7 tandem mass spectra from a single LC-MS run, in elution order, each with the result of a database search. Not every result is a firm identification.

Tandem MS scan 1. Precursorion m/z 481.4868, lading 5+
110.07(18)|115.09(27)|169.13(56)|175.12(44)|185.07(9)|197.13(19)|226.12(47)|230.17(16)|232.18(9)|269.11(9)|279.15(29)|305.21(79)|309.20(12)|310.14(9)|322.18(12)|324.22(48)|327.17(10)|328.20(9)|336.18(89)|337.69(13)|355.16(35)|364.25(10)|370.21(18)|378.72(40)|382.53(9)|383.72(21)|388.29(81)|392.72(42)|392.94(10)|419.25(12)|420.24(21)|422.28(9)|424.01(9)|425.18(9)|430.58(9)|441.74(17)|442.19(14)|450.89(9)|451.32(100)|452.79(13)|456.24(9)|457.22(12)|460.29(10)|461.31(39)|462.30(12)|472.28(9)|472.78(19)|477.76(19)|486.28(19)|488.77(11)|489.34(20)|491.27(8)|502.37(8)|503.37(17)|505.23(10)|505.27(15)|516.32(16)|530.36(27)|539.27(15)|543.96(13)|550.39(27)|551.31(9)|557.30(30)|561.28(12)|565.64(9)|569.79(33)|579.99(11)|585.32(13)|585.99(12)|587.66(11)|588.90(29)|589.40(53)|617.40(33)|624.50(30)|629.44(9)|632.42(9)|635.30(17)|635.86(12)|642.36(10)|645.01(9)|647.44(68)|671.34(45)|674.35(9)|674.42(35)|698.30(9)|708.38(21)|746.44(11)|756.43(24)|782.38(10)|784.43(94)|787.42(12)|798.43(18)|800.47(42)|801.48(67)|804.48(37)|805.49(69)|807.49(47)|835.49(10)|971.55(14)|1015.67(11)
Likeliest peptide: (tmtpro)-DHNIPQESPK(tmtpro)PVK(tmtpro) with an M+2 precursor (confidence 99%)
Marked peaks:
| m/z | ion |
|---|---|
| 451.32 | y1 |
| 550.39 | y2 |
| 647.44 | y3 |
| 324.22 | y3 2+ |
| 588.90 | y5 2+ |
| 392.94 | y5 3+ |
| 632.42 | y6 2+ |
| 420.24 | b1 |
| 557.30 | b2 |
| 279.15 | b2 2+ |
| 671.34 | b3 |
| 336.18 | b3 2+ |
| 784.43 | b4 |
| 392.72 | b4 2+ |
| 505.27 | b6 2+ |
| 569.79 | b7 2+ |
| 327.17 | b3-H2O 2+ |
| 383.72 | b4-H2O 2+ |
| 561.28 | b7-NH3 2+ |
| 756.43 | a4 |
| 355.16 | internal-PQE |
| 442.19 | internal-PQES |
| 617.40 | internal-SPK(tmtpro) |
| 746.44 | internal-ESPK(tmtpro) |
| 971.55 | internal-PQESPK(tmtpro) |
| 110.07 | immonium H |
| 305.21 | cleaved tag |
| 589.40 | y5 2+ 13C |

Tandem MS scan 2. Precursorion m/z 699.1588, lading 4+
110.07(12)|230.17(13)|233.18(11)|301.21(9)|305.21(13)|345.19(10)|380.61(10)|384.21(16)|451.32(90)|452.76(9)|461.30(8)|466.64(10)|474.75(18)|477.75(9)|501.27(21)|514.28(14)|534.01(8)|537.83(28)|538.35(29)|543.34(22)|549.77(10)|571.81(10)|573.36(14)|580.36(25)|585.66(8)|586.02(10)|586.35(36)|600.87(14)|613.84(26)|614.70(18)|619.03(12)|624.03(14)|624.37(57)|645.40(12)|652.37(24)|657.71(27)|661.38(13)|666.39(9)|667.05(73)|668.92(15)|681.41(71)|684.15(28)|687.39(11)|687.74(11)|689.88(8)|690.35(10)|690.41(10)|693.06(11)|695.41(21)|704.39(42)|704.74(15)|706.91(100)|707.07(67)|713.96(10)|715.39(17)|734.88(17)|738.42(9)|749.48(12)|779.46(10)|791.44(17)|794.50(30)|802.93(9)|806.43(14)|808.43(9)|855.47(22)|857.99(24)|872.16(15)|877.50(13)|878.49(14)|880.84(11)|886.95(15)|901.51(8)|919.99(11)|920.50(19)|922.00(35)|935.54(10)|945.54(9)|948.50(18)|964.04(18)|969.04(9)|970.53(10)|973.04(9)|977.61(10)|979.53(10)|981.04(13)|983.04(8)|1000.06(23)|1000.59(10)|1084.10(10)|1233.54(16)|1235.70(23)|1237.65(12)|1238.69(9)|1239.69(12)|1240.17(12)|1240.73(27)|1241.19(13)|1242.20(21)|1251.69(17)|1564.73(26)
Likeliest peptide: (tmtpro)-K(tmtpro)K(tmtpro)QEAEENEITEK(tmtpro) with an M+1 precursor (confidence 99%)
Marked peaks:
| m/z | ion |
|---|---|
| 451.32 | y1 |
| 580.36 | y2 |
| 681.41 | y3 |
| 794.50 | y4 |
| 713.96 | b4 2+ |
| 749.48 | b5 2+ |
| 586.02 | b7 3+ |
| 935.54 | b8 2+ |
| 624.03 | b8 3+ |
| 1000.06 | b9 2+ |
| 667.05 | b9 3+ |
| 704.74 | b10 3+ |
| 738.42 | b11 3+ |
| 690.41 | internal-K(tmtpro)QE |
| 305.21 | cleaved tag |
| 586.35 | b7 3+ 13C |
| 624.37 | b8 3+ 13C |

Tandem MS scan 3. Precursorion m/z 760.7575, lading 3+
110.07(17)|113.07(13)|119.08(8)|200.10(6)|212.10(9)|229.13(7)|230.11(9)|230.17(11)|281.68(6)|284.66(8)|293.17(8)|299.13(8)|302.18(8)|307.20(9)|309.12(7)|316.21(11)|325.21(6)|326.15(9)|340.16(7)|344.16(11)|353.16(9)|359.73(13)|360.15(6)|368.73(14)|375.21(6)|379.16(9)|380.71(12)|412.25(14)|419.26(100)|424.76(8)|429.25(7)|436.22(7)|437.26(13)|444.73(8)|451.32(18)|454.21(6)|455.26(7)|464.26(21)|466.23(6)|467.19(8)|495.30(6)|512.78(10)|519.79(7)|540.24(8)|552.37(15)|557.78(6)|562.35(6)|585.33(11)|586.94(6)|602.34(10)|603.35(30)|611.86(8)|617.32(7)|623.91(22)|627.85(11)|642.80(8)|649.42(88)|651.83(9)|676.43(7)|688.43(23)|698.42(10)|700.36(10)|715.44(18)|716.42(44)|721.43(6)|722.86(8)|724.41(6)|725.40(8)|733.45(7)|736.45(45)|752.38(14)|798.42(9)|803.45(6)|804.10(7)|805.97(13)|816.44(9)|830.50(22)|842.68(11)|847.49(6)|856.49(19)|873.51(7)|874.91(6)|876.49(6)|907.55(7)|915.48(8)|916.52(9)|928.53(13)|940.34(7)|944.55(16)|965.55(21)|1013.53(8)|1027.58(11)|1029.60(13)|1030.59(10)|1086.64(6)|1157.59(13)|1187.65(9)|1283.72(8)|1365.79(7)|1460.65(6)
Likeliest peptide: (tmtpro)-NPSLRAQ(deam)GGQTQSPTK(tmtpro) with an M+1 precursor (confidence 40%); (tmtpro)-NPSLRAQGGQ(deam)TQSPTK(tmtpro) with an M+1 precursor (confidence 35%); (tmtpro)-N(deam)PSLRAQGGQTQSPTK(tmtpro) with an M+1 precursor (confidence 10%); another sequence or form (confidence 15%)
Marked peaks for the leading candidate:
| m/z | ion |
|---|---|
| 451.32 | y1 |
| 552.37 | y2 |
| 649.42 | y3 |
| 325.21 | y3 2+ |
| 736.45 | y4 |
| 368.73 | y4 2+ |
| 965.55 | y6 |
| 419.26 | b1 |
| 603.35 | b3 |
| 716.42 | b4 |
| 316.21 | y3-H2O 2+ |
| 359.73 | y4-H2O 2+ |
| 847.49 | y5-NH3 |
| 585.33 | b3-H2O |
| 698.42 | b4-H2O |
| 688.43 | a4 |
| 344.16 | internal-GGQT |

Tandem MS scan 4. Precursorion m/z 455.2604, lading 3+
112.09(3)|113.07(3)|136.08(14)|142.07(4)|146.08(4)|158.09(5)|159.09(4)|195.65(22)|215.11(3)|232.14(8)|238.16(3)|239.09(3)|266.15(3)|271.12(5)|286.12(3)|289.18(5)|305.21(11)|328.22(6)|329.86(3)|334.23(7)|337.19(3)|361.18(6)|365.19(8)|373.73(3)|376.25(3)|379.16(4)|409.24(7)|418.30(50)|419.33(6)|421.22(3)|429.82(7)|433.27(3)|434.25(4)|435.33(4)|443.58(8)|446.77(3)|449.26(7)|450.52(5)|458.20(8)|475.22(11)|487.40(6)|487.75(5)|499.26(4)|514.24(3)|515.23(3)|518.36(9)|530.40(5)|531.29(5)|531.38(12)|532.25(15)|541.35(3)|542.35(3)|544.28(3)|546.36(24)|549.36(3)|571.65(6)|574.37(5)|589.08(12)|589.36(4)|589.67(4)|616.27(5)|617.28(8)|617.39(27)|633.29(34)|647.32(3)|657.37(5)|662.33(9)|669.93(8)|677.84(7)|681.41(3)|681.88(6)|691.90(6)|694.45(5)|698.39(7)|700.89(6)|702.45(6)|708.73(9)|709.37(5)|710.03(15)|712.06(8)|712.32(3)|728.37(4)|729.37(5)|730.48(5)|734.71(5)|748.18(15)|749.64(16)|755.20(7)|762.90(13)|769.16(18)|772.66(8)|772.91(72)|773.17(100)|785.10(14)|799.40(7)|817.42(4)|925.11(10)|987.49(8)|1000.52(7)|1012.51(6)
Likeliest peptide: (tmtpro)-LQALTGNEGR with an M+1 precursor (confidence 99%)
Marked peaks:
| m/z | ion |
|---|---|
| 232.14 | y2 |
| 361.18 | y3 |
| 475.22 | y4 |
| 532.25 | y5 |
| 633.29 | y6 |
| 817.42 | y8 |
| 418.30 | b1 |
| 546.36 | b2 |
| 617.39 | b3 |
| 730.48 | b4 |
| 158.09 | y1-NH3 |
| 215.11 | y2-NH3 |
| 458.20 | y4-NH3 |
| 514.24 | y5-H2O |
| 515.23 | y5-NH3 |
| 616.27 | y6-NH3 |
| 728.37 | y7-H2O |
| 799.40 | y8-H2O |
| 518.36 | a2 |
| 449.26 | prec-NH3 3+ |
| 112.09 | immonium R-NH3 |
| 305.21 | cleaved tag |
| 617.28 | y6-NH3 13C |
| 729.37 | y7-H2O 13C |

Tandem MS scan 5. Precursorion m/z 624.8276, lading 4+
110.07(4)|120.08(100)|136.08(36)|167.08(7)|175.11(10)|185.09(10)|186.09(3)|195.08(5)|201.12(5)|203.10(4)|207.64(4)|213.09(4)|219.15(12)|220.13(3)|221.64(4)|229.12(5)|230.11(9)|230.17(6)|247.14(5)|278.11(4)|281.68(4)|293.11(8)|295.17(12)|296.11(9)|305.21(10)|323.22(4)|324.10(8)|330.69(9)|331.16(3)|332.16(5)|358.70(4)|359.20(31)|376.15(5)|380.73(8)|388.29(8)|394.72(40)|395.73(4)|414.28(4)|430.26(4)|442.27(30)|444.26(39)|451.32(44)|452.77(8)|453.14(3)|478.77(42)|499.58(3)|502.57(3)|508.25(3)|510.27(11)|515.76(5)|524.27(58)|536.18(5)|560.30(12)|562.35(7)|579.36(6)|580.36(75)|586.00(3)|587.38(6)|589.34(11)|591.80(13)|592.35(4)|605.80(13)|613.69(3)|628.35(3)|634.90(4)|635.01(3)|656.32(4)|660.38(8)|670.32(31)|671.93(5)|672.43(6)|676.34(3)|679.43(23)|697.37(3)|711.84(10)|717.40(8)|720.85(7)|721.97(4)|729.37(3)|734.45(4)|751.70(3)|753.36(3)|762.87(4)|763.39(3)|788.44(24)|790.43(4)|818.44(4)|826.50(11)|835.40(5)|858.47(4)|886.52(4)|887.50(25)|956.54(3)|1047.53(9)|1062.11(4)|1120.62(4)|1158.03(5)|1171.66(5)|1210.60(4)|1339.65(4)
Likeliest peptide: (tmtpro)-HFAGAVC(cam)YETTQFVEK(tmtpro) with an M+1 precursor (confidence 99%)
Marked peaks:
| m/z | ion |
|---|---|
| 451.32 | y1 |
| 580.36 | y2 |
| 679.43 | y3 |
| 826.50 | y4 |
| 442.27 | b1 |
| 221.64 | b1 2+ |
| 589.34 | b2 |
| 295.17 | b2 2+ |
| 660.38 | b3 |
| 330.69 | b3 2+ |
| 717.40 | b4 |
| 359.20 | b4 2+ |
| 788.44 | b5 |
| 394.72 | b5 2+ |
| 887.50 | b6 |
| 444.26 | b6 2+ |
| 1047.53 | b7 |
| 524.27 | b7 2+ |
| 1210.60 | b8 |
| 605.80 | b8 2+ |
| 1339.65 | b9 |
| 670.32 | b9 2+ |
| 720.85 | b10 2+ |
| 835.40 | b12 2+ |
| 562.35 | y2-H2O |
| 281.68 | y2-H2O 2+ |
| 711.84 | b10-H2O 2+ |
| 414.28 | a1 |
| 175.11 | internal-TT-CO |
| 185.09 | internal-TT-H2O |
| 201.12 | internal-VE-CO |
| 203.10 | internal-TT |
| 219.15 | internal-FV-CO |
| 229.12 | internal-VE |
| 230.11 | internal-TQ |
| 247.14 | internal-FV |
| 293.11 | internal-YE |
| 296.11 | internal-C(cam)Y-CO |
| 324.10 | internal-C(cam)Y |
| 331.16 | internal-TTQ |
| 453.14 | internal-C(cam)YE |
| 110.07 | immonium H |
| 120.08 | immonium F |
| 136.08 | immonium Y |
| 305.21 | cleaved tag |

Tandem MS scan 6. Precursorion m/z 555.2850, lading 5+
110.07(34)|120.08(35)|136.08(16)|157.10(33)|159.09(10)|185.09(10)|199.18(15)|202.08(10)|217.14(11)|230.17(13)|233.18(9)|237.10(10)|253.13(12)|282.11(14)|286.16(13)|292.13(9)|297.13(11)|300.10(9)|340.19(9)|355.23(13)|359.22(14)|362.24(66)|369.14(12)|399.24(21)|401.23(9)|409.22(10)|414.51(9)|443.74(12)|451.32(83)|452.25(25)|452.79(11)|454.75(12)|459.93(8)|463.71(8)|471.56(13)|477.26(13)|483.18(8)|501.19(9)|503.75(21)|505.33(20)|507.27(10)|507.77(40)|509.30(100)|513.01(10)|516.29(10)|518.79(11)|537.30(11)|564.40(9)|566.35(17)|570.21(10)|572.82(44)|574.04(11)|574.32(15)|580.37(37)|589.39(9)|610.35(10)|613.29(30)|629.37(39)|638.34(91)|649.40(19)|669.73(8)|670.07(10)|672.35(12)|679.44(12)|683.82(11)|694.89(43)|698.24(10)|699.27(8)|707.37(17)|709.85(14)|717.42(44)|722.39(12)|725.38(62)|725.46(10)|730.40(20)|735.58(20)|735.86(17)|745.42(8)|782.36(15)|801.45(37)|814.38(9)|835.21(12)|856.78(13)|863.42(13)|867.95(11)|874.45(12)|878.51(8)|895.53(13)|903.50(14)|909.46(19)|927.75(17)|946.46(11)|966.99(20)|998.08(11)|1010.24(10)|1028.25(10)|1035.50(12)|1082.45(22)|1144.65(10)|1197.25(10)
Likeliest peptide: (tmtpro)-GFESPSDNSSAMLLQWHEK(tmtpro) with an M+1 precursor (confidence 99%)
Marked peaks:
| m/z | ion |
|---|---|
| 451.32 | y1 |
| 580.37 | y2 |
| 717.42 | y3 |
| 359.22 | y3 2+ |
| 903.50 | y4 |
| 452.25 | y4 2+ |
| 516.29 | y5 2+ |
| 1144.65 | y6 |
| 572.82 | y6 2+ |
| 629.37 | y7 2+ |
| 694.89 | y8 2+ |
| 730.40 | y9 2+ |
| 874.45 | y12 2+ |
| 362.24 | b1 |
| 509.30 | b2 |
| 638.34 | b3 |
| 725.38 | b4 |
| 909.46 | b6 |
| 443.74 | y4-NH3 2+ |
| 507.27 | y5-H2O 2+ |
| 507.77 | y5-NH3 2+ |
| 966.99 | y14-NH3 2+ |
| 707.37 | b4-H2O |
| 610.35 | a3 |
| 157.10 | internal-SP-CO |
| 185.09 | internal-SP |
| 202.08 | internal-NS |
| 355.23 | internal-LLQ |
| 501.19 | internal-PSDNS |
| 110.07 | immonium H |
| 120.08 | immonium F |
| 159.09 | immonium W |

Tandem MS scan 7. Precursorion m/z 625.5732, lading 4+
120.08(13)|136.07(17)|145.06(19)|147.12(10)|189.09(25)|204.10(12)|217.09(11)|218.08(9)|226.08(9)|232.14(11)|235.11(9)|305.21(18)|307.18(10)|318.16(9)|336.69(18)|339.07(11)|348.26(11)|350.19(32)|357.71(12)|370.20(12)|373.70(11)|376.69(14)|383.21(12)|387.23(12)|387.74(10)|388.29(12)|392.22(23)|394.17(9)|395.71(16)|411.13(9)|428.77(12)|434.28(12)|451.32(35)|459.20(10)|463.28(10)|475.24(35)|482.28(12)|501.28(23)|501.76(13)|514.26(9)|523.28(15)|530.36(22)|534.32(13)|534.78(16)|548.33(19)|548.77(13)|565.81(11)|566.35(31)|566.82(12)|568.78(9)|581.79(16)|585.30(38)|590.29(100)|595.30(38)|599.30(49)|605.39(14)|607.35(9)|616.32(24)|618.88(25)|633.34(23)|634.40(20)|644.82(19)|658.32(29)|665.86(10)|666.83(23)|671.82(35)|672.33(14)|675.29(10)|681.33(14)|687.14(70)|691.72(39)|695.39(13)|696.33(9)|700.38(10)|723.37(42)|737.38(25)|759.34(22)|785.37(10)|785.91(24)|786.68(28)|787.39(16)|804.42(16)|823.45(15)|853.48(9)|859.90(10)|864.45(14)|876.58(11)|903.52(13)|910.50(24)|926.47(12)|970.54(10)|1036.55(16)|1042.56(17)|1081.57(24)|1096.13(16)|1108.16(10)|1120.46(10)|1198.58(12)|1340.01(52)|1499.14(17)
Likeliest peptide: (tmtpro)-ASFSHDFTYLVSGSEDK(tmtpro) with an M+1 precursor (confidence 99%)
Marked peaks:
| m/z | ion |
|---|---|
| 451.32 | y1 |
| 566.35 | y2 |
| 695.39 | y3 |
| 926.47 | y6 |
| 463.28 | b2 |
| 475.24 | b6 2+ |
| 548.77 | b7 2+ |
| 599.30 | b8 2+ |
| 737.38 | b10 2+ |
| 548.33 | y2-H2O |
| 590.29 | b8-H2O 2+ |
| 671.82 | b9-H2O 2+ |
| 348.26 | a1 |
| 459.20 | internal-SFSH |
| 120.08 | immonium F |
| 305.21 | cleaved tag |

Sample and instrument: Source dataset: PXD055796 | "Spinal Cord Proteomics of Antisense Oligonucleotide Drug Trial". The sample was sourced from Homo sapiens. Sample conditions: run type: fraction series; material: spinal cord tissue; extract: high-pH reversed-phase peptide fraction; fraction: 87. The digestion used trypsin. Mass spectrometer: Orbitrap Astral. Fragmentation method: HCD.